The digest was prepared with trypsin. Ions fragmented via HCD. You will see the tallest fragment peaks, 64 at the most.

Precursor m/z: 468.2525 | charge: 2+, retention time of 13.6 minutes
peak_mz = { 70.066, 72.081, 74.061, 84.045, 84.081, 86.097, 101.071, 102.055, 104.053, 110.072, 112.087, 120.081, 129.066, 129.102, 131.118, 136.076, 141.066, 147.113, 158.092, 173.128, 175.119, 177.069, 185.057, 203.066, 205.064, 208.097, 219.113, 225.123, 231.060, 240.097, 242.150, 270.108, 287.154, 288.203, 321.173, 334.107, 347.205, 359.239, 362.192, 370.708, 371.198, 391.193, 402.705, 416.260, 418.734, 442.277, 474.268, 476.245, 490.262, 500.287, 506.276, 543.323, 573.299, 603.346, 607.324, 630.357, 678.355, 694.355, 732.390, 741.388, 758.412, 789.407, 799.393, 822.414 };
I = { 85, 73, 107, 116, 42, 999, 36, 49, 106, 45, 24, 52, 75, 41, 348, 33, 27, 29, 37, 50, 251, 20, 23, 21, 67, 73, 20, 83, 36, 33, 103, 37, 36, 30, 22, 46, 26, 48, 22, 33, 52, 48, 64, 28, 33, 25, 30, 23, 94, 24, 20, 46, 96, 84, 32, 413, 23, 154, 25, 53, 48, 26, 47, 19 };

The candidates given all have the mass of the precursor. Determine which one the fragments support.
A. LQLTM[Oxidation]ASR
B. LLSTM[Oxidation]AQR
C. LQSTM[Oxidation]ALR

Final answer: C, LQSTM[Oxidation]ALR.

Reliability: 99%
Peaks accounted for:
ion	m/z
T immonium	74.061
Q-NH3 immonium	84.045
L/I immonium	86.097
Q immonium	101.071
M immonium	104.053
R-NH3 immonium	112.087
y1-NH3	158.092
y1	175.119
b2-NH3	225.123
b2	242.150
y2	288.203
y3	359.239
y7-H2O 2+	402.705
y4-CH4SO	442.277
y4	506.276
y5-CH4SO	543.323
y5	607.324
y6-CH4SO	630.357
y6	694.355
y7-CH4SO	758.412
y7	822.414